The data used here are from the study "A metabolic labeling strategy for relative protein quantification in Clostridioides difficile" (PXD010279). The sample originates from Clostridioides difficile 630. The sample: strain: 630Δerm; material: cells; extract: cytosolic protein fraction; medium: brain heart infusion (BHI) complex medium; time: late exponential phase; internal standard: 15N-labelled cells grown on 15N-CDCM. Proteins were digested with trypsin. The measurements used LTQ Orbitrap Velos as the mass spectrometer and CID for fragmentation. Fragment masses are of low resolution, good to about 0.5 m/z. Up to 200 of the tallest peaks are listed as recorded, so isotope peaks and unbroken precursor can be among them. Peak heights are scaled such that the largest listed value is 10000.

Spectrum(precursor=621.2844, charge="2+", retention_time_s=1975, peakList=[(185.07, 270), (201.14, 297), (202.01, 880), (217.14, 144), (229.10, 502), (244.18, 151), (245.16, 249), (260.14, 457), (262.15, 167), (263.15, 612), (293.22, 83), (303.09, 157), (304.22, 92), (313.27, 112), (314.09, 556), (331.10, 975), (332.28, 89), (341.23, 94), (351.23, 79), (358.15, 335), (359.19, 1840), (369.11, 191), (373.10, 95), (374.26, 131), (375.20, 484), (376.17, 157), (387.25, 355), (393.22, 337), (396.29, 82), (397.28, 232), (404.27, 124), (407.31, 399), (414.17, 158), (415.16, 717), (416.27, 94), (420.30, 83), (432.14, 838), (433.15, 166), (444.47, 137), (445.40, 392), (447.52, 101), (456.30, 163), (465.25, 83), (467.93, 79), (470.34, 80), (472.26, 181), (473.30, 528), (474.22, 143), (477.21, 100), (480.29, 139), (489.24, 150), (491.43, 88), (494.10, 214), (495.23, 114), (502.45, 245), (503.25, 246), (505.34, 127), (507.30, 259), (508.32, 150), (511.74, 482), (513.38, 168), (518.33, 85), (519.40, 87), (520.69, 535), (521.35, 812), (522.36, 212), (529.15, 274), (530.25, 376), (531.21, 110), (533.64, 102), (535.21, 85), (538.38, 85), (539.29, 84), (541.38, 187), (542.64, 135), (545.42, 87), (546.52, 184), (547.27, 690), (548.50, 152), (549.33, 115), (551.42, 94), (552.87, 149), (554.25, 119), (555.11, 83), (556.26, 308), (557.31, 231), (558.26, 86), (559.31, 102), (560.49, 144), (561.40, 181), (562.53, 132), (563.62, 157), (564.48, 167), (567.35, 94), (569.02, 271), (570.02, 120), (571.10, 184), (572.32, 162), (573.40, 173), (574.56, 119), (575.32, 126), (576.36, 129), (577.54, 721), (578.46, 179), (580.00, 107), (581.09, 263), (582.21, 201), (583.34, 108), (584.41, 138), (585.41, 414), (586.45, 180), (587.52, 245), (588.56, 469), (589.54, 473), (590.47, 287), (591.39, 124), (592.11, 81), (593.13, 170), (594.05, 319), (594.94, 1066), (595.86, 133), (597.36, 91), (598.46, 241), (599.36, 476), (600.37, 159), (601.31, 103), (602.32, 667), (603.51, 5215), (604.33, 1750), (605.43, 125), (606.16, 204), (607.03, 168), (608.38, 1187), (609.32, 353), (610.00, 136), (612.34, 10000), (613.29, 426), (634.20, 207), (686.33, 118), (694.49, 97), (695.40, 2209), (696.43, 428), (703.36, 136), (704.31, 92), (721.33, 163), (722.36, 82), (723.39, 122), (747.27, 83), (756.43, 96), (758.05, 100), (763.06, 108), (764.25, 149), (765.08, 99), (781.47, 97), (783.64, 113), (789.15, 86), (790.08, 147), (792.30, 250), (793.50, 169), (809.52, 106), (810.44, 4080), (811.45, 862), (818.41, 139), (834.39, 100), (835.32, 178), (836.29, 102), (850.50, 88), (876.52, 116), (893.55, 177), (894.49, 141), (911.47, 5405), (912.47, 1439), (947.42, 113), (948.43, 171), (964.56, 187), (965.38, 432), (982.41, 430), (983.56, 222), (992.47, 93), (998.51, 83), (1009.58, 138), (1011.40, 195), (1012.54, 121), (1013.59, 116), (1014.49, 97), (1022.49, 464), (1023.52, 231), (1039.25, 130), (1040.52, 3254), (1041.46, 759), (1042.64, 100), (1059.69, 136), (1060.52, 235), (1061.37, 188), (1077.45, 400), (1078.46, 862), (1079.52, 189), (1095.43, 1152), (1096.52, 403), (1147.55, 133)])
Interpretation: SNETN[+0.9840]SSNFIK (99%)
Modifications: deamidation on N5 | Chemical formula: C51H80N14O22 | Mass error: -2.3 ppm | Matched intensity: 53% | Bond coverage: 9 of 10 | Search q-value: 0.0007 | Species: Clostridioides difficile
Peak labels: 260.14 is y2, 407.31 is y3, 521.35 is y4, 608.38 is y5, 695.40 is y6, 810.44 is y7, 911.47 is y8, 1040.52 is y9, 202.01 is b2, 331.10 is b3, 432.14 is b4, 547.27 is b5, 634.20 is b6, 982.41 is b9, 1095.43 is b10, 1022.49 is y9-H2O, 185.07 is b2-NH3, 314.09 is b3-NH3, 415.16 is b4-NH3, 529.15 is b5-H2O, 530.25 is b5-NH3, 965.38 is b9-NH3, 1077.45 is b10-H2O, 1078.46 is b10-NH3, 612.34 is precursor-H2O++, 416.27 is b4-NH3 13C, 433.15 is b4 13C, 522.36 is y4 13C, 531.21 is b5-NH3 13C, 609.32 is y5 13C, 696.43 is y6 13C, 811.45 is y7 13C, 912.47 is y8 13C, 983.56 is b9 13C, 1041.46 is y9 13C, 1079.52 is b10-NH3 13C, 1096.52 is b10 13C